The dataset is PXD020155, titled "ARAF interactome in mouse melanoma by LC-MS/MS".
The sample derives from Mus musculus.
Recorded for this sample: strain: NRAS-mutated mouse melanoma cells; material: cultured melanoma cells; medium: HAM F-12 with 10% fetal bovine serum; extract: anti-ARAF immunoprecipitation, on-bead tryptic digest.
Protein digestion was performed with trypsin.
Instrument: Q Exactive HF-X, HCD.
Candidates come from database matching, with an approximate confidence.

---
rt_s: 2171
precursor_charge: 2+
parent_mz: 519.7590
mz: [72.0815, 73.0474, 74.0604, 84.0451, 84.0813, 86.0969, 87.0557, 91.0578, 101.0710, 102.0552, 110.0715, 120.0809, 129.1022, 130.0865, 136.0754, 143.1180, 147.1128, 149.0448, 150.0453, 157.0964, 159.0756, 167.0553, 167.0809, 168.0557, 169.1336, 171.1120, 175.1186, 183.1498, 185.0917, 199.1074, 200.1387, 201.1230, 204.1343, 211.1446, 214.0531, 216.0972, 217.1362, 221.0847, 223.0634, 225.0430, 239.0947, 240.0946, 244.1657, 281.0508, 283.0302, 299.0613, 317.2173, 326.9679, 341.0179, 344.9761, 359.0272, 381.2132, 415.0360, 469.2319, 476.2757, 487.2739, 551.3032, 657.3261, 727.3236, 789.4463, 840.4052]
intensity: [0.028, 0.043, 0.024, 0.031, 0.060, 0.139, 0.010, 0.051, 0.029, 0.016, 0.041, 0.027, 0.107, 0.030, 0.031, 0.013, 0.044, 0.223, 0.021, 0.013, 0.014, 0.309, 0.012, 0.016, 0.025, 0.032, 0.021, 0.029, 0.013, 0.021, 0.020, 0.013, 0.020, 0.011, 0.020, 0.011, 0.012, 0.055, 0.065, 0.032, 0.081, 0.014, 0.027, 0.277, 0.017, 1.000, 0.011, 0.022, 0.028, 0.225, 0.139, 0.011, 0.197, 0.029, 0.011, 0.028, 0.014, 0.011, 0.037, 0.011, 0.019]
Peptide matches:
#1 TPLSGSDSFK (90%)
Mods: none | Molecular formula: C45H71N11O17 | Precursor error: +0.5 ppm | Protein match: MKIAA3013 protein (Scaf11, Q6ZPE9) | Protein positions: 1151-1160 | Organism: Mus musculus | Residues the ladder does not order: S4-D7, S8-F9
Fragment annotation: 86.0969 = Imm-L/I, 129.1022 = y1-H2O, 84.0813 = Imm-K-NH3, 147.1128 = y1, 727.3236 = y7, 171.1120 = a2, 130.0865 = y1-NH3, 469.2319 = y9++, 120.0809 = Imm-F, 74.0604 = a1, 199.1074 = b2, 840.4052 = y8, 381.2132 = y3